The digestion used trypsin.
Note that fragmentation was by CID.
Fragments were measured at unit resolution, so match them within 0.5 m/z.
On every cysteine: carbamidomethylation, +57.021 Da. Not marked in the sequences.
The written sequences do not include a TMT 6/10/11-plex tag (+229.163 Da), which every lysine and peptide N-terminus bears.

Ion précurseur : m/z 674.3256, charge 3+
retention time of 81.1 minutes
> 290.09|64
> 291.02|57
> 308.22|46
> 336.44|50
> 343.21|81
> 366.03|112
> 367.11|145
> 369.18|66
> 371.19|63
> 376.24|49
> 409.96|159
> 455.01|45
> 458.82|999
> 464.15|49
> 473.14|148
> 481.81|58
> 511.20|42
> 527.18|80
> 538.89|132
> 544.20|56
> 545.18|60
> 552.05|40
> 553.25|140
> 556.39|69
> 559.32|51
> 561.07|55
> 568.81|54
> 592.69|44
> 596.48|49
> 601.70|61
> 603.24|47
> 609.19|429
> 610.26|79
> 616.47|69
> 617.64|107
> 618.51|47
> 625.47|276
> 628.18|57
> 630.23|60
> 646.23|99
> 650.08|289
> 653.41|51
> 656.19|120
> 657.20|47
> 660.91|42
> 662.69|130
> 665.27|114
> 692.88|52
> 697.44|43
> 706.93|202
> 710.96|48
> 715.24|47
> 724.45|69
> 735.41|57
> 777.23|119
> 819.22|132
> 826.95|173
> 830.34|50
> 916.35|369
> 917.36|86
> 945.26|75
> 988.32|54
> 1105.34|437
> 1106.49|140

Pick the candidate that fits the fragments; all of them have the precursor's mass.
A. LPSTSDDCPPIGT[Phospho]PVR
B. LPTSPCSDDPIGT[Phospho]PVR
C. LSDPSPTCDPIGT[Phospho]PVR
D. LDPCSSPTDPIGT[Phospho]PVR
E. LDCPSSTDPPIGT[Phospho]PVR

Option A: LPSTSDDCPPIGT[Phospho]PVR.

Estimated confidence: 99%
Peak identities: 343.21 b(1) | 371.19 y(3) | 409.96 y(8)-H3PO4(2+) or y(7)(2+) | 458.82 y(8)(2+) | 473.14 b(7)(2+) | 511.20 y(5)-H3PO4 | 527.18 b(3) | 538.89 y(9)(2+) | 552.05 y(4) | 553.25 b(8)(2+) | 592.69 b(9)-H2O(2+) | 601.70 b(9)(2+) | 609.19 y(5) | 628.18 b(4) | 650.08 b(10)(2+) | 706.93 b(11)(2+) | 715.24 b(5) | 735.41 b(12)(2+) | 777.23 b(13)-H3PO4(2+) | 819.22 y(7) | 830.34 b(6) | 916.35 y(8) | 945.26 b(7) | 1105.34 b(8) | 1106.49 b(8) isotope